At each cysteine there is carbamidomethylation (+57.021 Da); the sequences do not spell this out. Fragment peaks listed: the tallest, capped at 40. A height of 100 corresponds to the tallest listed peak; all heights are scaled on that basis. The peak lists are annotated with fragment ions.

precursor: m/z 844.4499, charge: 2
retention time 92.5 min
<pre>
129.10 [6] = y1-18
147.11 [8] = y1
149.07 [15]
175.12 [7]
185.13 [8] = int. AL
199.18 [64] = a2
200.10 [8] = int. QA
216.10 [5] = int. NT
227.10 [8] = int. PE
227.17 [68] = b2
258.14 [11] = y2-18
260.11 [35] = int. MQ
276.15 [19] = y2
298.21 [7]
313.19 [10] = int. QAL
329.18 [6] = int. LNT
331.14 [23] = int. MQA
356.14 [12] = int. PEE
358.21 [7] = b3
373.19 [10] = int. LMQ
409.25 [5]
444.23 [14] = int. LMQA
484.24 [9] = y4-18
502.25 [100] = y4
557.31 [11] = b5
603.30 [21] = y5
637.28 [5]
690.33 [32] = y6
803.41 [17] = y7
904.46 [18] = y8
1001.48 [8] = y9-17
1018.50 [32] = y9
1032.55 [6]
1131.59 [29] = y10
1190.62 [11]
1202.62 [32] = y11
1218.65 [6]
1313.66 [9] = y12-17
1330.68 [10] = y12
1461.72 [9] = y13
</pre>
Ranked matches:
  LLMQALNTLSTPEEK	99%
Modified residues: none
Chemical formula: C73H126N18O25S
Precursor error: -0.6 ppm
Intensity explained: 91%
Backbone bonds with an ion: 12 of 14
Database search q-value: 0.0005
Observed mass: 1686.885 Da
Residues the ladder does not order: P12-E13

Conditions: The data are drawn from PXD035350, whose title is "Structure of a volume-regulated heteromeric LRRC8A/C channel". Organisms in this study: Homo sapiens and Mus musculus. The digesting enzyme was trypsin. The data come from Orbitrap Exploris 480.